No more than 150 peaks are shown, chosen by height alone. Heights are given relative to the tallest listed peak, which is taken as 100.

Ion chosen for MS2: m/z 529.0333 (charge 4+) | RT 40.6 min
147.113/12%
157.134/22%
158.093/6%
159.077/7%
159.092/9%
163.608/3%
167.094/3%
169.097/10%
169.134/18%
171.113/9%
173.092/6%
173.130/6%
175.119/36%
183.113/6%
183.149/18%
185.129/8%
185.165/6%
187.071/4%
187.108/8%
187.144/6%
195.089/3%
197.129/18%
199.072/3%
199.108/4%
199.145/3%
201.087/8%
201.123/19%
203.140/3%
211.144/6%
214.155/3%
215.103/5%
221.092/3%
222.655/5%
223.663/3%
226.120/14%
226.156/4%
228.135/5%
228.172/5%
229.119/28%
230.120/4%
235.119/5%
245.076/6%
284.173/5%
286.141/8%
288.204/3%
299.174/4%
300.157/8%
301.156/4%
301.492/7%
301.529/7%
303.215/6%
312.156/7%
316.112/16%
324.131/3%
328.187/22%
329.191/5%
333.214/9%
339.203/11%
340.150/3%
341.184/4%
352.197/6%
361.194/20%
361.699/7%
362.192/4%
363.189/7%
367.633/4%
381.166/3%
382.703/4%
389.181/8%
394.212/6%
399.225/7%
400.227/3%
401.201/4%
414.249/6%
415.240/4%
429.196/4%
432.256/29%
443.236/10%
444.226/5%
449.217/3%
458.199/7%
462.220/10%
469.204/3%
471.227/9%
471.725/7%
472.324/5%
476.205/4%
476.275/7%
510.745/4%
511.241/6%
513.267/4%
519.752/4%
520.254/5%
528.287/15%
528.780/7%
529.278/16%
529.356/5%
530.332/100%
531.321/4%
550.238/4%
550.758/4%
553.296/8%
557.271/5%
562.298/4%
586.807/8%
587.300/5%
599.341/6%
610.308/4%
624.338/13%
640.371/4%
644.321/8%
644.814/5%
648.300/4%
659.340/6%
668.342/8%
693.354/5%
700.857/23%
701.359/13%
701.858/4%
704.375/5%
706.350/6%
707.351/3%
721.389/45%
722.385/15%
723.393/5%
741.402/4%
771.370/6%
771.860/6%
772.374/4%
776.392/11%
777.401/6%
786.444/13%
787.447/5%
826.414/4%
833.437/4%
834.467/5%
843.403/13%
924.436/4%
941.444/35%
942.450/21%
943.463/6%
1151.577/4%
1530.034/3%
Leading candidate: TARNPQTGDPIQIPAGYSVK
How sure: 0.99
Theoretical neutral mass: 2112.0964 Da
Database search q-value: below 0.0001
From protein: HU family DNA-binding protein (OGH68_13450, A0ABY6I5X0)
Position in protein: 60-79
Protein's organism: Streptomyces peucetius
Observed mass: 2112.104 Da
Order not shown by the fragments: T1-A2, R3-N4, P5-Q6, T7-G8, G16-Y17, S18-V19
Labelled peaks: y1 at 147.113; b2 at 173.092; internal PAG at 226.120; y2-H2O at 228.172; y3 at 333.214; internal PIQ at 339.203; y7-H2O++ at 352.197; y7++ at 361.194; internal PAGY at 389.181; a4 at 415.240; b4 at 443.236; b9-H2O++ at 462.220; b9++ at 471.227; b9++ 13C at 471.725; b10-H2O++ at 510.745; b10-NH3++ at 511.241; b10++ at 519.752; b10++ 13C at 520.254; y5 at 553.296; y6 at 624.338; b6 at 668.342; y7-NH3 at 704.375; y7 at 721.389; b8 at 826.414; y8 at 834.467; b9 at 941.444; b9 13C at 942.450; b11 at 1151.577

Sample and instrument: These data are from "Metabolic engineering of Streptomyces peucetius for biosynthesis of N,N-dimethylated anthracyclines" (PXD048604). The sample material stems from Streptomyces peucetius subsp. caesius. The proteins underwent trypsin digestion. Instrument used: Q Exactive HF. Fragmentation used: HCD.